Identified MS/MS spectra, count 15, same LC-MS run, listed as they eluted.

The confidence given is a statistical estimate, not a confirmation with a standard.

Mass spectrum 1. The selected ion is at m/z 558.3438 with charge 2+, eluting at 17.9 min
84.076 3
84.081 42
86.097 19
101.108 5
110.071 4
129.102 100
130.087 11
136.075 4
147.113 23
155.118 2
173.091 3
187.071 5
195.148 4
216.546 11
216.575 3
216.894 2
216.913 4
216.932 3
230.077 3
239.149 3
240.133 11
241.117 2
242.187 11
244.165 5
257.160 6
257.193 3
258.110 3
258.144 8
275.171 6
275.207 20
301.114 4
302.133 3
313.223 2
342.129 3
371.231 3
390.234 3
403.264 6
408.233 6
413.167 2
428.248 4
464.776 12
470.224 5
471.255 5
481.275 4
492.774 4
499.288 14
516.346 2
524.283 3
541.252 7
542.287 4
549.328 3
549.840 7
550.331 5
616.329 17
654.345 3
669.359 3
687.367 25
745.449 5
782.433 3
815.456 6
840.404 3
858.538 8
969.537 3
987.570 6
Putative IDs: {"KELTQIKQK": "99%"}
Elemental formula: C49H90N14O15 | Calculated monoisotopic mass: 1114.6710 Da | Residues whose order the peaks leave open: T4-Q5
Identified fragments:
147.113: y1 +K
275.171: y2 +Q
403.264: y3 +K
516.346: y4 +I
745.449: y6 +TQ
858.538: y7 +L
987.570: y8 +E
258.144: b2 +KE
371.231: b3 +L
129.102: y1-H2O
130.087: y1-NH3
257.160: y2-H2O
240.133: b2-H2O
241.117: b2-NH3
101.108: a1
549.328: prec-H2O²⁺
549.840: prec-NH3²⁺
84.081: immonium K-NH3
86.097: immonium L/I
Looks chimeric with: ADIKAPEDKK, charge 2, m/z 557.81; its peaks: b2 187.071, y2 275.207, y3 390.234, b4 428.248, b5 499.288, y5 616.329, y6 687.367, y7 815.456, b8 840.404

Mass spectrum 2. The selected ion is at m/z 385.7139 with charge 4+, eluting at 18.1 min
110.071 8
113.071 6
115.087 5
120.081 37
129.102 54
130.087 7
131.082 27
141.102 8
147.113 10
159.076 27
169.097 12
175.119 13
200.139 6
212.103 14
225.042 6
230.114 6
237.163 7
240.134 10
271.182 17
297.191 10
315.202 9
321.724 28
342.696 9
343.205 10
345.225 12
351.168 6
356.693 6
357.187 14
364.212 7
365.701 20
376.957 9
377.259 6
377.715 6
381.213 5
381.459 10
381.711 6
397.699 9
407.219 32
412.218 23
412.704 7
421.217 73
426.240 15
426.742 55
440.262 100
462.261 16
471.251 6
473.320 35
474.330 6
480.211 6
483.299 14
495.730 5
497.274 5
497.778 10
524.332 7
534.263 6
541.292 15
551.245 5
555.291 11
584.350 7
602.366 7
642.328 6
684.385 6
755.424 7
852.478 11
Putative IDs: {"SRERPSQPEGLRK": "90%"}
Elemental formula: C63H110N24O21 | Calculated monoisotopic mass: 1538.8277 Da | Residues whose order the peaks leave open: S1-S6, G10-R12
Identified fragments:
147.113: y1 +K
473.320: y4 +GLR
237.163: y4²⁺
602.366: y5 +E
357.187: b6²⁺
421.217: b7²⁺ +Q
534.263: b9²⁺ +PE
129.102: y1-H2O
130.087: y1-NH3
200.139: y3-NH3²⁺
584.350: y5-H2O
497.274: y9-H2O²⁺
412.704: b7-NH3²⁺
381.213: prec-H2O⁴⁺
381.459: prec-NH3⁴⁺
381.711: prec-NH3⁴⁺ isotope

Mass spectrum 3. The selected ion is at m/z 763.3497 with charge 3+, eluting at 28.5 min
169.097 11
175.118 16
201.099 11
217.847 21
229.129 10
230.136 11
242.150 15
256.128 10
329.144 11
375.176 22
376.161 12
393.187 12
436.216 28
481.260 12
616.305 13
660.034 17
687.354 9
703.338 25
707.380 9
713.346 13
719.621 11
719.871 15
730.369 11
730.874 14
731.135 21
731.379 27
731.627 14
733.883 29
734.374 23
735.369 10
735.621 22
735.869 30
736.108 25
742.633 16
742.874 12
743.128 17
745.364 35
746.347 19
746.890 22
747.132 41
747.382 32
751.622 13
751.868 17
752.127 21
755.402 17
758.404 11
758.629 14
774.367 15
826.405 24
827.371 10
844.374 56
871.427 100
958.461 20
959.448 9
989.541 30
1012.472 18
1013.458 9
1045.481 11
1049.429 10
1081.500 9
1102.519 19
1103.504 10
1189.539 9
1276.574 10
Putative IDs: {"GQAFHATMPASSGSSPASSSSAHK": "90%"}
Elemental formula: C94H146N30O35S | Calculated monoisotopic mass: 2287.0288 Da | Residues whose order the peaks leave open: G1-T7, P9-A10, S19-K24
Identified fragments:
616.305: y6
703.338: y7 +S
774.367: y8 +A
871.427: y9 +P
436.216: y9²⁺
958.461: y10 +S
1045.481: y11 +S
1102.519: y12 +G
1189.539: y13 +S
1276.574: y14 +S
713.346: b7
844.374: b8 +M
1012.472: b10 +PA
1081.500: b11-H2O
229.129: a3
256.128: internal PAS
329.144: internal GSSP

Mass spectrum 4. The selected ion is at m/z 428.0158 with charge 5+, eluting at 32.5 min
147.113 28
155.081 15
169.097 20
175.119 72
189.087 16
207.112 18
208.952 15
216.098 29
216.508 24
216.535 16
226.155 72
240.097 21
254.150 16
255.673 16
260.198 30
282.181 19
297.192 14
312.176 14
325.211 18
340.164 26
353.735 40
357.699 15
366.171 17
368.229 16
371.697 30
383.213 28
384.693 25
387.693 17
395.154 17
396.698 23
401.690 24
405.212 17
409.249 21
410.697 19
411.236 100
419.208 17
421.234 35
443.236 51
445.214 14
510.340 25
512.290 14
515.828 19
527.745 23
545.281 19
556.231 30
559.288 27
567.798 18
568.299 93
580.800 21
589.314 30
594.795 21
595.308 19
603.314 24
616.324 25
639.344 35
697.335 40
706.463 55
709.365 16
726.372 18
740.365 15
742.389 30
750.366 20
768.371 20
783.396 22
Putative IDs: {"TRANFGSRPFAYAEGQAHR": "99%"}
Elemental formula: C93H138N32O27 | Calculated monoisotopic mass: 2135.0409 Da | Residues whose order the peaks leave open: T1-N4, F5-F10, G15-Q16
Identified fragments:
175.119: y1 +R
312.176: y2 +H
383.213: y3 +A
568.299: y5 +GQ
697.335: y6 +E
768.371: y7 +A
384.693: y7²⁺
443.236: b4
567.798: b10²⁺
603.314: b11²⁺ +A
340.164: y6-H2O²⁺
750.366: y7-H2O
559.288: b10-NH3²⁺
594.795: b11-NH3²⁺

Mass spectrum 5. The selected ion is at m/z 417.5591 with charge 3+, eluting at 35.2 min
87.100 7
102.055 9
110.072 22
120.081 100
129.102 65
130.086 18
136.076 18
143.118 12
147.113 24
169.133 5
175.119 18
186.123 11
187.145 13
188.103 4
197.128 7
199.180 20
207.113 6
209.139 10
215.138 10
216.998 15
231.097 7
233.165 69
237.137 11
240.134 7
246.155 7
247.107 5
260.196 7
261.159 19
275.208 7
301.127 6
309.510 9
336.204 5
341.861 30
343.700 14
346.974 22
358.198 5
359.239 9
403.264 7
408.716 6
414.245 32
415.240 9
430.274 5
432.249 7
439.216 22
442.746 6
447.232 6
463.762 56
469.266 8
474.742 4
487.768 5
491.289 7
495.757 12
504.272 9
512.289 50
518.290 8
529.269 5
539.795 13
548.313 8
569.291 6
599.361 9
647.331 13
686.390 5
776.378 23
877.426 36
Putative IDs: {"LFLTEEDQKK": "99%"}
Elemental formula: C56H91N13O19 | Calculated monoisotopic mass: 1249.6554 Da | Residues whose order the peaks leave open: none
Identified fragments:
147.113: y1 +K
275.208: y2 +K
403.264: y3 +Q
518.290: y4 +D
647.331: y5 +E
776.378: y6 +E
877.426: y7 +T
439.216: y7²⁺
495.757: y8²⁺ +L
569.291: y9²⁺ +F
261.159: b2 +LF
129.102: y1-H2O
130.086: y1-NH3
233.165: a2
102.055: immonium E
120.081: immonium F

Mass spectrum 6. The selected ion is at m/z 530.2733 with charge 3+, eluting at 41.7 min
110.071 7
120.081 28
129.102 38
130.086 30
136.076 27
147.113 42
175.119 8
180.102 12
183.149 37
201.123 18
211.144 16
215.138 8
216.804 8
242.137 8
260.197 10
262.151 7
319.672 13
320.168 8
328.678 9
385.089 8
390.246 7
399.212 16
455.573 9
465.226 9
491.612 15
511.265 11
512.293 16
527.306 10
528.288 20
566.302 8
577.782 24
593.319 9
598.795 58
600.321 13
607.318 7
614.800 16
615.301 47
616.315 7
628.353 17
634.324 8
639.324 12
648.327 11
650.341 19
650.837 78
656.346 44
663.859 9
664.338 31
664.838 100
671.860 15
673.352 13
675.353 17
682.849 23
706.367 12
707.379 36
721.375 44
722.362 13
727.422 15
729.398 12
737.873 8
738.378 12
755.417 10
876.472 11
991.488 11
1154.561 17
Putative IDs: {"IM[Oxidation]ELLGQNEVDRR": "90%"}
Elemental formula: C65H113N21O23S | Calculated monoisotopic mass: 1587.8039 Da | Residues whose order the peaks leave open: L4-G6, Q7-R12
Identified fragments:
175.119: y1 +R
600.321: y10²⁺
664.838: y11²⁺ +E
738.378: y12²⁺ +M[Oxidation]
673.352: b6
527.306: y4-H2O
528.288: y4-NH3
656.346: y5-H2O
328.678: y5-H2O²⁺

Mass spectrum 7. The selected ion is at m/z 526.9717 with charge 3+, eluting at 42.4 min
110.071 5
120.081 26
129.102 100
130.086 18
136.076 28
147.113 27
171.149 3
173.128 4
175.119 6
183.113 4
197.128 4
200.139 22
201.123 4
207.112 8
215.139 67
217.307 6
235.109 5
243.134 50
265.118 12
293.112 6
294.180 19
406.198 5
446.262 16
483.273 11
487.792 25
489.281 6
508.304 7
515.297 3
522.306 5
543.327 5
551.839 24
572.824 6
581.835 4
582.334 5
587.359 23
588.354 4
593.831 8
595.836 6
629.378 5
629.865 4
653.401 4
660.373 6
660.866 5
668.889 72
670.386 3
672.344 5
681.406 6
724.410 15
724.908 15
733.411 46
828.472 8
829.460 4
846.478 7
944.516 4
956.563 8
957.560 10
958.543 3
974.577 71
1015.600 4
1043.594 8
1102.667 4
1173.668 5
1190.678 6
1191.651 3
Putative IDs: {"IEYAKPTRLNVFK": "99%"}
Elemental formula: C74H119N19O19 | Calculated monoisotopic mass: 1577.8930 Da | Residues whose order the peaks leave open: P6-N10
Identified fragments:
147.113: y1 +K
294.180: y2 +F
197.128: y3²⁺ +V
974.577: y8
487.792: y8²⁺
1102.667: y9 +K
551.839: y9²⁺
587.359: y10²⁺ +A
668.889: y11²⁺ +Y
446.262: y11³⁺
733.411: y12²⁺ +E
243.134: b2 +IE
406.198: b3 +Y
593.831: b10²⁺
129.102: y1-H2O
130.086: y1-NH3
489.281: y4-H2O
956.563: y8-H2O
543.327: y9-NH3²⁺
660.373: y11-NH3²⁺
724.410: y12-H2O²⁺
215.139: a2
200.139: internal AK
207.112: internal YA-CO
235.109: internal YA
265.118: internal EY-CO
293.112: internal EY
582.334: internal PTRLN
681.406: internal PTRLNV
120.081: immonium F
136.076: immonium Y
724.908: y12-H2O²⁺ isotope

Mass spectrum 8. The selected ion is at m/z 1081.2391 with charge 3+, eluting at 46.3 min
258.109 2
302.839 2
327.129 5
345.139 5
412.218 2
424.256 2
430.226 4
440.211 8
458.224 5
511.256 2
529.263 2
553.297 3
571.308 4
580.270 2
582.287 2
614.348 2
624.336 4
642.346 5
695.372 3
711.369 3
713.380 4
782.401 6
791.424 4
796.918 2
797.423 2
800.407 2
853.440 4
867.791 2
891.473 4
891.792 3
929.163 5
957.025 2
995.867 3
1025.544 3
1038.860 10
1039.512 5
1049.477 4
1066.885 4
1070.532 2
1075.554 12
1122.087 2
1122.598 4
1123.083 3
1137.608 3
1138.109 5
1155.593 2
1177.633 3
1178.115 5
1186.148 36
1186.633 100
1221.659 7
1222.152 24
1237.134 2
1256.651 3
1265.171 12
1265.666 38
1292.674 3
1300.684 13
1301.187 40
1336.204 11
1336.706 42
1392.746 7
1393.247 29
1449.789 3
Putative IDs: {"GAESILAASAPPQHQERPGAVAIGSVRGQTTGK": "90%"}
Elemental formula: C137H229N45O46 | Calculated monoisotopic mass: 3240.6963 Da | Residues whose order the peaks leave open: G1-E3, A10-P11, P12-K33
Identified fragments:
1137.608: y22²⁺
1221.659: y24²⁺ +AP
1265.171: y25²⁺ +S
1300.684: y26²⁺ +A
1336.204: y27²⁺ +A
1392.746: y28²⁺ +L
258.109: b3 +GAE
345.139: b4 +S
458.224: b5 +I
571.308: b6 +L
642.346: b7 +A
713.380: b8 +A
800.407: b9 +S
1256.651: y25-NH3²⁺
327.129: b4-H2O
440.211: b5-H2O
553.297: b6-H2O
624.336: b7-H2O
695.372: b8-H2O
782.401: b9-H2O
853.440: b10-H2O
614.348: a7
1075.554: prec-NH3³⁺
1138.109: y22²⁺ isotope

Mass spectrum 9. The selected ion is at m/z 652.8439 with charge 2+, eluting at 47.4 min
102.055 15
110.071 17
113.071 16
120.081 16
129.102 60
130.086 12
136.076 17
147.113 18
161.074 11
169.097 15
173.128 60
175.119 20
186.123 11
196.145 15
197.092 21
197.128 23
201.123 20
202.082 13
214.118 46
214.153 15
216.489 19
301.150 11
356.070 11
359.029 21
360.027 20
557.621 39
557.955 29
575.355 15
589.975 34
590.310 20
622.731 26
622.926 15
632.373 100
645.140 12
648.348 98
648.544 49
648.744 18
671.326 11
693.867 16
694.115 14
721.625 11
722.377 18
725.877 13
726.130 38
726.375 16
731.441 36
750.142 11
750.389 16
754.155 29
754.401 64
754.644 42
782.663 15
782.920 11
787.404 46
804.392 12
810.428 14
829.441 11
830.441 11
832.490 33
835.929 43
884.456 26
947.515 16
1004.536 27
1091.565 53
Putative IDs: {"VNSGDTVGSSLLR": "99%"}
Elemental formula: C53H93N17O21 | Calculated monoisotopic mass: 1303.6732 Da | Residues whose order the peaks leave open: V1-N2, S9-L12
Identified fragments:
175.119: y1 +R
575.355: y5
632.373: y6 +G
731.441: y7 +V
832.490: y8 +T
947.515: y9 +D
1004.536: y10 +G
1091.565: y11 +S
214.118: b2 +VN
301.150: b3 +S
197.092: b2-NH3
186.123: a2

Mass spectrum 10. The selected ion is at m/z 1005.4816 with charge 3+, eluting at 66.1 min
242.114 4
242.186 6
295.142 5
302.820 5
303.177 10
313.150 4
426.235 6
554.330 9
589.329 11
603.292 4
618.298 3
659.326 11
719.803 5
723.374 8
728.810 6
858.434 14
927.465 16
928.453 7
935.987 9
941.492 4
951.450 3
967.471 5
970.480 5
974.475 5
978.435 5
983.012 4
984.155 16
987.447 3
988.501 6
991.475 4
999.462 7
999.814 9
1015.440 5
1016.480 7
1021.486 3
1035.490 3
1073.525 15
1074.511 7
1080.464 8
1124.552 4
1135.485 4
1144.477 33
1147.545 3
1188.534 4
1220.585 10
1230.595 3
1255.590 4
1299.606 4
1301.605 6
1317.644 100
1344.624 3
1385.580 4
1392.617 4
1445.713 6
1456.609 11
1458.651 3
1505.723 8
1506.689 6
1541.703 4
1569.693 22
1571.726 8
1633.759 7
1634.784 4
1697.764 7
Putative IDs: {"DRQAFSM[Oxidation]YEPGSALKPFGGTPGDELATR": "90%"}
Elemental formula: C131H200N36O44S | Calculated monoisotopic mass: 3013.4240 Da | Residues whose order the peaks leave open: D1-F5, S6-Y8, P10-S12, G18-T20, P21-D23, E24-R28
Identified fragments:
589.329: y5
858.434: y8 +PGD
1073.525: y11 +GGT
1220.585: y12 +F
1317.644: y13 +P
659.326: y13²⁺
723.374: y14²⁺ +K
935.987: y19²⁺
618.298: b5
1015.440: b8 +SM[Oxidation]Y
1144.477: b9 +E
1385.580: b12 +PGS
1456.609: b13 +A
728.810: b13²⁺
1569.693: b14 +L
927.465: y19-NH3²⁺
1299.606: y25-NH3²⁺
1392.617: b13-CH4SO
719.803: b13-H2O²⁺
991.475: b18-NH3²⁺
1147.545: b22-NH3²⁺
1541.703: a14
984.155: prec-CH4SO³⁺
999.814: prec-NH3³⁺
242.114: internal PGS
242.186: internal LK
313.150: internal PGSA
426.235: internal PGSAL
554.330: internal PGSALK

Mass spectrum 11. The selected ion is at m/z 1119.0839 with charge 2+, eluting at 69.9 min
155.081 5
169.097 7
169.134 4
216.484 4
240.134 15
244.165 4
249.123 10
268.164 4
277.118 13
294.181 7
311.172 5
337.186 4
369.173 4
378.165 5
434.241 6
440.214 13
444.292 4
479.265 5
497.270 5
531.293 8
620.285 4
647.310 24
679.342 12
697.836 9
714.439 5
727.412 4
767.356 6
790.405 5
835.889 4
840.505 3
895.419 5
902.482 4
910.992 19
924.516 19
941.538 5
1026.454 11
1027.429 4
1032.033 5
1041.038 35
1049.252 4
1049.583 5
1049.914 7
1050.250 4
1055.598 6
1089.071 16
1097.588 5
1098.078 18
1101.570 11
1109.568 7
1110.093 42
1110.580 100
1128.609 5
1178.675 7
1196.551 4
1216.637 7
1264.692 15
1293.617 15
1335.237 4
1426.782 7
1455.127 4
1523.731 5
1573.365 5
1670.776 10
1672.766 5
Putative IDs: {"STLDFIRFEGEVENRGLVR": "90%"}
Elemental formula: C98H157N29O31 | Calculated monoisotopic mass: 2236.1600 Da | Residues whose order the peaks leave open: S1-D4, F5-E9, G10-E13, N14-R15, G16-V18
Identified fragments:
444.292: y4
714.439: y6 +NR
1128.609: y10
910.992: y15²⁺
1109.568: b9
1523.731: b13
1032.033: b18²⁺
902.482: y15-NH3²⁺
1110.093: prec-H2O²⁺
1110.580: prec-NH3²⁺

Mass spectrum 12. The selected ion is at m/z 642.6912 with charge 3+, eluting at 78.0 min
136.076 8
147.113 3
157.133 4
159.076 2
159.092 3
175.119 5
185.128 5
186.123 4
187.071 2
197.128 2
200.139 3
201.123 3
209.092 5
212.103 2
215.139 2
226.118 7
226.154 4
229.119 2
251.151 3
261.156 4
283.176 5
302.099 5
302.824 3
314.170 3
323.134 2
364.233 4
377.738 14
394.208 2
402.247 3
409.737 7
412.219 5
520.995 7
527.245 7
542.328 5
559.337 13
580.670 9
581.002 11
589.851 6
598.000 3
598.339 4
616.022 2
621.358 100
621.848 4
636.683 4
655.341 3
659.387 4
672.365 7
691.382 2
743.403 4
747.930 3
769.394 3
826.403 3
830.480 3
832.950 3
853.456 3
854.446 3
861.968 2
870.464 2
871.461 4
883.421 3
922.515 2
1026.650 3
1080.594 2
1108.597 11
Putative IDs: {"ADDLLRPVLDM[Oxidation]LRGVAR": "90%"}
Elemental formula: C82H144N26O25S | Calculated monoisotopic mass: 1925.0517 Da | Residues whose order the peaks leave open: A1-D2, L4-R6, P7-D10, M11-R13, G14-A16
Identified fragments:
175.119: y1 +R
402.247: y4 +GVA
409.737: y7²⁺ +M[Oxidation]LR
621.848: y11²⁺
542.328: y14³⁺ +LLR
580.670: y15³⁺ +D
187.071: b2 +AD
302.099: b3 +D
1108.597: b10
377.738: y7-CH4SO²⁺
589.851: y11-CH4SO²⁺
691.382: y12-NH3²⁺
747.930: y13-NH3²⁺
159.076: a2
621.358: prec-CH4SO³⁺
636.683: prec-H2O³⁺
581.002: y15³⁺ isotope

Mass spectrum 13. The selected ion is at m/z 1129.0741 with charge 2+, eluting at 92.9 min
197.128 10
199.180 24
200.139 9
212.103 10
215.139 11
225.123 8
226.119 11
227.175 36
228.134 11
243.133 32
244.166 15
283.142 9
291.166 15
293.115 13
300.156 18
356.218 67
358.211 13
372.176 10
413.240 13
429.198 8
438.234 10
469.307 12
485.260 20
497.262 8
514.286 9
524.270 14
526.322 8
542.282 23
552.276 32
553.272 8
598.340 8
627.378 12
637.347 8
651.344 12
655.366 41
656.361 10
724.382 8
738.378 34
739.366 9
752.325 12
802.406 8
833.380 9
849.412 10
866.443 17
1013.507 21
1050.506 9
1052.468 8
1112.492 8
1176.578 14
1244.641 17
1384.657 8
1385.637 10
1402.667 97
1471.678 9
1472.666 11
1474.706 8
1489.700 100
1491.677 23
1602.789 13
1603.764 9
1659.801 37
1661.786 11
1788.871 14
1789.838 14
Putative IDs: {"ILELEGISPEYFQSVNFSGK": "99%"}
Elemental formula: C104H157N23O33 | Calculated monoisotopic mass: 2256.1314 Da | Residues whose order the peaks leave open: P9-E10, S18-K20
Identified fragments:
291.166: y3 +SGK
438.234: y4 +F
552.276: y5 +N
651.344: y6 +V
738.378: y7 +S
866.443: y8 +Q
1013.507: y9 +F
1176.578: y10 +Y
1402.667: y12 +PE
1489.700: y13 +S
1602.789: y14 +I
1659.801: y15 +G
227.175: b2 +IL
356.218: b3 +E
469.307: b4 +L
598.340: b5 +E
655.366: b6 +G
1244.641: b11
849.412: y8-NH3
1384.657: y12-H2O
1385.637: y12-NH3
1471.678: y13-H2O
1472.666: y13-NH3
637.347: b6-H2O
199.180: a2
215.139: internal LE-CO
225.123: internal LE-H2O
243.133: internal LE
293.115: internal EY
300.156: internal LEG
372.176: internal ELE
413.240: internal LEGI
429.198: internal ELEG
485.260: internal LELE
752.325: internal PEYFQS

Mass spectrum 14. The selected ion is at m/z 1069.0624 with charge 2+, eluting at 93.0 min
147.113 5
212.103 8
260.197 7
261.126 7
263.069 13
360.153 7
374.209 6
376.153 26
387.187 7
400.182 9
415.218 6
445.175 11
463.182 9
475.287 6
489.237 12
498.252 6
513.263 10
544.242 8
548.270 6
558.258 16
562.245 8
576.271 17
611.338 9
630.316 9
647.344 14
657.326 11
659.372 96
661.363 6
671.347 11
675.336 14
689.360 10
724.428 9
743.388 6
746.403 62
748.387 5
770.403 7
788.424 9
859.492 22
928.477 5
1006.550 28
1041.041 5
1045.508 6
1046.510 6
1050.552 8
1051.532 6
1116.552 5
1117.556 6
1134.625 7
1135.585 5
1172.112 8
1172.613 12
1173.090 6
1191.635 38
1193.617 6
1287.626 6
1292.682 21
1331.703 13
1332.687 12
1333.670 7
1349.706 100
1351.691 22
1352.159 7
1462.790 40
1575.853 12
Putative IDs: {"VSLDM[Oxidation]LLGTGQFLSPSSQIK": "99%"}
Elemental formula: C94H157N23O31S | Calculated monoisotopic mass: 2136.1137 Da | Residues whose order the peaks leave open: V1-D4, M5-L6, G10-Q11, P15-S16, S17-Q18
Identified fragments:
147.113: y1 +K
260.197: y2 +I
475.287: y4 +SQ
659.372: y6 +PS
746.403: y7 +S
859.492: y8 +L
1006.550: y9 +F
1191.635: y11 +GQ
1292.682: y12 +T
1349.706: y13 +G
1462.790: y14 +L
415.218: b4
675.336: b6 +M[Oxidation]L
788.424: b7 +L
1331.703: y13-H2O
1332.687: y13-NH3
498.252: b5-CH4SO
544.242: b5-H2O
611.338: b6-CH4SO
657.326: b6-H2O
724.428: b7-CH4SO
928.477: b9-H2O
647.344: a6
261.126: internal M[Oxidation]L
263.069: internal DM[Oxidation]
374.209: internal M[Oxidation]LL
376.153: internal LDM[Oxidation]
400.182: internal PSSQ
463.182: internal SLDM[Oxidation]
489.237: internal LDM[Oxidation]L
513.263: internal PSSQI

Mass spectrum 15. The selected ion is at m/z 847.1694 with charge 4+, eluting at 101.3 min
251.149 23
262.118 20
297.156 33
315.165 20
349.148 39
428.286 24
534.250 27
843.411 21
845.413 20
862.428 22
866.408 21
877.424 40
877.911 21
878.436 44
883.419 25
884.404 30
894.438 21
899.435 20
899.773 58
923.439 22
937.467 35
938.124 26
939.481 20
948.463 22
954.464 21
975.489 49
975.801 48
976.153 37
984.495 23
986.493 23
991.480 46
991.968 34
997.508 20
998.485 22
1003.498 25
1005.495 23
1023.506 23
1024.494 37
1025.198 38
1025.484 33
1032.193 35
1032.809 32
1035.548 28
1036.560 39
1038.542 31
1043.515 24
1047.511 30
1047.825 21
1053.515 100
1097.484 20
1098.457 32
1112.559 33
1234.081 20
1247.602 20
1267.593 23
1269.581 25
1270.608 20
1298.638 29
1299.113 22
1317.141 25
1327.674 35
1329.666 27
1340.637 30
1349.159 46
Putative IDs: {"NLSFNITEDELKEVFEDAM[Oxidation]EIRLVSQDGK": "90%"}
Elemental formula: C146H233N37O53S | Calculated monoisotopic mass: 3384.6395 Da | Residues whose order the peaks leave open: N1-L2, D9-K12, E13-V14, F15-V24, S25-K29
Identified fragments:
534.250: y5
877.424: y15²⁺
991.480: y17²⁺ +EV
1234.081: y21²⁺
1298.638: y22²⁺ +E
1349.159: y23²⁺ +T
899.773: y23³⁺
937.467: y24³⁺ +I
975.489: y25³⁺ +N
1024.494: y26³⁺ +F
1053.515: y27³⁺ +S
315.165: b3 +NLS
1340.637: y23-NH3²⁺
297.156: b3-H2O
349.148: internal SFN

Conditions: Sample from Mus musculus. Experimental condition: strain: NRAS-mutated mouse melanoma cells; material: cultured melanoma cells; medium: HAM F-12 with 10% fetal bovine serum; extract: anti-ARAF immunoprecipitation, on-bead tryptic digest. Proteolytic enzyme: trypsin. Fragmentation by HCD; spectra measured on Q Exactive HF-X.